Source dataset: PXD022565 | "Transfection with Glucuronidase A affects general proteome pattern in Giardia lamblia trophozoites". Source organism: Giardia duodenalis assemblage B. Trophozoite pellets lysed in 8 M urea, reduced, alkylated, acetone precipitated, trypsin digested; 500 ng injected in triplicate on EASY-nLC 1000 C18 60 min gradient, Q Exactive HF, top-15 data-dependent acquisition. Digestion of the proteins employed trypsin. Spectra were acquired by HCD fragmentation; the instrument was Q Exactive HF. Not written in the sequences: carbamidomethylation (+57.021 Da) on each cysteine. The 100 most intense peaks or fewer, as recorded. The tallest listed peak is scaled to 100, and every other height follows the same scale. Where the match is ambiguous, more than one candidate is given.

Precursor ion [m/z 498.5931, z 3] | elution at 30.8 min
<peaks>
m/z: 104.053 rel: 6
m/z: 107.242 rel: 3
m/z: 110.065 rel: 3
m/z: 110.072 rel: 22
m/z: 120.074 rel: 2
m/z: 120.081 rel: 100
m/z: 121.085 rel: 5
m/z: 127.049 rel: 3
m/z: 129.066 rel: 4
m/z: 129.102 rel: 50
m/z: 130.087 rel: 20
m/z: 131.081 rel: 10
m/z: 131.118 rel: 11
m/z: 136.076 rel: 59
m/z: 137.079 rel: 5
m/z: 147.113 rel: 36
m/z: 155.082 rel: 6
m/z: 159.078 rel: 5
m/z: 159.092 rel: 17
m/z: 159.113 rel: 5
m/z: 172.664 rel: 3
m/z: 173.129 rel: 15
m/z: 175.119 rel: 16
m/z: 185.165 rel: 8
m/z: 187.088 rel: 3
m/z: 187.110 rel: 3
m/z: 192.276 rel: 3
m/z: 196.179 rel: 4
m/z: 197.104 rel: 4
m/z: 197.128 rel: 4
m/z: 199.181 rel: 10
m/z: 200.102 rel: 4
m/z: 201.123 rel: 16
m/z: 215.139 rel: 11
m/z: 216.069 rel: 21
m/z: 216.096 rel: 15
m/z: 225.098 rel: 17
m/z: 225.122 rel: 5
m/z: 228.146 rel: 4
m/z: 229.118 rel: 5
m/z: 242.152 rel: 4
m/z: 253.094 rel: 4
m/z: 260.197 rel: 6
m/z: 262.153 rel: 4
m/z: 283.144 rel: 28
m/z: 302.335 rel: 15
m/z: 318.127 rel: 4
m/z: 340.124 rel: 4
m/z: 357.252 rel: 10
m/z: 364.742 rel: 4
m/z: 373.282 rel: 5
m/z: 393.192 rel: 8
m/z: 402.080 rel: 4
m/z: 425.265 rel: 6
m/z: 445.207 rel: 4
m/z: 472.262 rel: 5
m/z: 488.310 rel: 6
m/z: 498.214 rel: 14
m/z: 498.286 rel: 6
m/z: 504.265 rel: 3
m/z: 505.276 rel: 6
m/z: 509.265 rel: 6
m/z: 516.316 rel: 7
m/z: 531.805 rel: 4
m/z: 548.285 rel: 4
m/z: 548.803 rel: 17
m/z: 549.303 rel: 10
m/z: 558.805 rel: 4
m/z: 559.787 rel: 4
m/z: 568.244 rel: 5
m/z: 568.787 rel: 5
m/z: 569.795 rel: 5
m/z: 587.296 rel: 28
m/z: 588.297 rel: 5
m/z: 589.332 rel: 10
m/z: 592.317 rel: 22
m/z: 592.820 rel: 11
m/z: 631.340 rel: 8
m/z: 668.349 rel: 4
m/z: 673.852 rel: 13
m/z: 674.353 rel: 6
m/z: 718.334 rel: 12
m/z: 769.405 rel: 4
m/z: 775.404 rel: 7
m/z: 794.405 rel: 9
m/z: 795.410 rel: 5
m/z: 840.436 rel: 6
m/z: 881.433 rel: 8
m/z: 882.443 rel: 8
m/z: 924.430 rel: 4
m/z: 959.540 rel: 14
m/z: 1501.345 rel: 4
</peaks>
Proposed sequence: FYSHDEVKDLLK (0.99)
Modifications: none
Bonds covered: 8 of 11
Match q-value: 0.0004
Neutral mass: 1492.757 Da
Stretches of unproven order: D5-K8
Ion assignments: 110.07 (imm H), 120.08 (imm F), 121.09 (imm F isotope), 129.10 (y1-H2O), 130.09 (y1-NH3), 136.08 (imm Y), 137.08 (imm Y isotope), 147.11 (y1), 260.20 (y2), 283.14 (a2), 340.12 (int SHD), 373.28 (y3), 488.31 (y4), 548.80 (y9++), 549.30 (y9++ isotope), 592.32 (y10++), 592.82 (y10++ isotope), 673.85 (y11++), 674.35 (y11++ isotope), 959.54 (y8)